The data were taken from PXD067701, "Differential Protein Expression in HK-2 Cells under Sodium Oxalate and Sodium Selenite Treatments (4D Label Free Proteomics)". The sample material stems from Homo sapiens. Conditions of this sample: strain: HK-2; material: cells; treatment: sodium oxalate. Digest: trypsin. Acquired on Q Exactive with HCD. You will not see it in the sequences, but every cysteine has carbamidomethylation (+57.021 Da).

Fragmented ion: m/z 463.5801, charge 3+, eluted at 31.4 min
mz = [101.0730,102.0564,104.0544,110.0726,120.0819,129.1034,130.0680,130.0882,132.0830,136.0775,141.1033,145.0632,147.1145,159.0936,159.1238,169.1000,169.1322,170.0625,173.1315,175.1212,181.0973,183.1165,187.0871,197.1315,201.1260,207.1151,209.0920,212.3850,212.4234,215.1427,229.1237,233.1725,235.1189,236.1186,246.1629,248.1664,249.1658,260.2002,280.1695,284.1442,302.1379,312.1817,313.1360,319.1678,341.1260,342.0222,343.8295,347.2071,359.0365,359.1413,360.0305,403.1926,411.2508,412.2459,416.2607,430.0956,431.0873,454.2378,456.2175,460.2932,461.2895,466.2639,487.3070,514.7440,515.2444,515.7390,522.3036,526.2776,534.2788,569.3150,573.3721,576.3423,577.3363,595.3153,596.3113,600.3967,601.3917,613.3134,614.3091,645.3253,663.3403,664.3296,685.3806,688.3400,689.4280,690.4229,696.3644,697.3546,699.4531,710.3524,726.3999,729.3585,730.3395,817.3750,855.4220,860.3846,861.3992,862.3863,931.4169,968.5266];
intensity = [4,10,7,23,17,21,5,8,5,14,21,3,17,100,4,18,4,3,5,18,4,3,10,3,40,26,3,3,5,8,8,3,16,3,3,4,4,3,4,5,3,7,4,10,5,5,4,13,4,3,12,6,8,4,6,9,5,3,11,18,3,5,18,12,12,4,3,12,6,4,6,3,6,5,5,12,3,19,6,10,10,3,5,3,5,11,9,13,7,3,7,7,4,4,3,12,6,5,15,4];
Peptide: HPWLELSDVHR
Estimated confidence: very strong
Mods: none
Calculated monoisotopic mass: 1387.6997 Da
Intensity explained: 29%
Bond coverage: 9 of 10
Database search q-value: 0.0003
Organism: Homo sapiens
Measured neutral mass: 1387.718 Da
Cleavage: one end was not made by the enzyme
Residues whose order the peaks leave open: H1-P2
What each peak is: 102.0564 = imm(E), 110.0726 = imm(H), 159.0936 = imm(W), 175.1212 = y1, 235.1189 = b2, 302.1379 = internal SDV, 312.1817 = y2, 403.1926 = b3-18, 411.2508 = y3, 526.2776 = y4, 534.2788 = b4, 613.3134 = y5, 645.3253 = b5-18, 663.3403 = b5, 726.3999 = y6, 968.5266 = y8